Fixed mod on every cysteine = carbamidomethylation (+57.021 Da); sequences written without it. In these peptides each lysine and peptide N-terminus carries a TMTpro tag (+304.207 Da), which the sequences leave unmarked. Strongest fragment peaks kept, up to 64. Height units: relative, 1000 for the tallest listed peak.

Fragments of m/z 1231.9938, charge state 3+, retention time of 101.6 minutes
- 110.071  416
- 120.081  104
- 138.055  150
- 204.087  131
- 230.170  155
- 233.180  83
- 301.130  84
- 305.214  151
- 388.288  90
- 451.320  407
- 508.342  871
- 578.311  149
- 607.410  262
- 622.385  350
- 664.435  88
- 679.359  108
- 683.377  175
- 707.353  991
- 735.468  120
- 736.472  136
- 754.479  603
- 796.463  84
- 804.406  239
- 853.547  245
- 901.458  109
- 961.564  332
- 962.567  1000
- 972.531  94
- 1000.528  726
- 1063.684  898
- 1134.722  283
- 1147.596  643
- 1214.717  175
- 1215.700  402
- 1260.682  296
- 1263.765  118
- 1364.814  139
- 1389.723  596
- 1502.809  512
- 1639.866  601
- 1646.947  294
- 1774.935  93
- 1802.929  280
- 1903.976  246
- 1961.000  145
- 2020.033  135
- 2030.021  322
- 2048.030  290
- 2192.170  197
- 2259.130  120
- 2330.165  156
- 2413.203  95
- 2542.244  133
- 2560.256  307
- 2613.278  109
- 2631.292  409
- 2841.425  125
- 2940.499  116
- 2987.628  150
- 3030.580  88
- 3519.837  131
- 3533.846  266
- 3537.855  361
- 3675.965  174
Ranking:
1. GSEEPPVFLEIHYTGSPNATEAPLVFVGK, 99%
Molecular formula: C158[13C]14H263N35[15N]4O50
Calculated mass: 3692.9587 Da
Explained intensity: 77%
Bonds covered: 24 of 28
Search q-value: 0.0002
From protein: Cytosol aminopeptidase (Lap3, Q68FS4)
Location: 254-282
Taxon: Rattus norvegicus
Neutral mass: 3692.960 Da
Order taken from the database: G1-E3, P17-N18, P23-L24
Fragment ions: {"imm H": 110.071, "imm F": 120.081, "int(HY)": 301.130, "cleaved tag": 305.214, "y1": 451.320, "y2": 508.342, "b3": 578.311, "y3": 607.410, "a4": 679.359, "int(PPVFLE)": 683.377, "b4": 707.353, "y4-H2O": 736.472, "y4": 754.479, "b5": 804.406, "y5": 853.547, "b6": 901.458, "a7": 972.531, "b7": 1000.528, "y7": 1063.684, "y8": 1134.722, "b8": 1147.596, "b9": 1260.682, "y9": 1263.765, "y10": 1364.814, "b10": 1389.723, "b11": 1502.809, "b12": 1639.866, "y13": 1646.947, "a13": 1774.935, "b13": 1802.929, "b14": 1903.976, "b15": 1961.000, "a16": 2020.033, "b16-H2O": 2030.021, "b16": 2048.030, "y18": 2192.170, "b18": 2259.130, "b19": 2330.165, "b20-H2O": 2413.203, "b21-H2O": 2542.244, "b21": 2560.256, "b22-H2O": 2613.278, "b22": 2631.292, "b24": 2841.425, "b25": 2940.499, "y25": 2987.628}

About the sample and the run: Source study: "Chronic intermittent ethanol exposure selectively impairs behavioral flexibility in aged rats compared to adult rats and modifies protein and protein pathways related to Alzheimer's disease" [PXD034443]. Organism(s): Rattus norvegicus. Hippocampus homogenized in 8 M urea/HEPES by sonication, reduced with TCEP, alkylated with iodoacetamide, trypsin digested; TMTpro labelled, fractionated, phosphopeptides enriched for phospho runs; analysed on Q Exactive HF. Sample conditions: material: hippocampus; time: young adult (8 weeks old at start); tmt mix: ethanol gavage and water gavage rats; fraction: 1. Proteolysis: trypsin. Spectra from Q Exactive HF.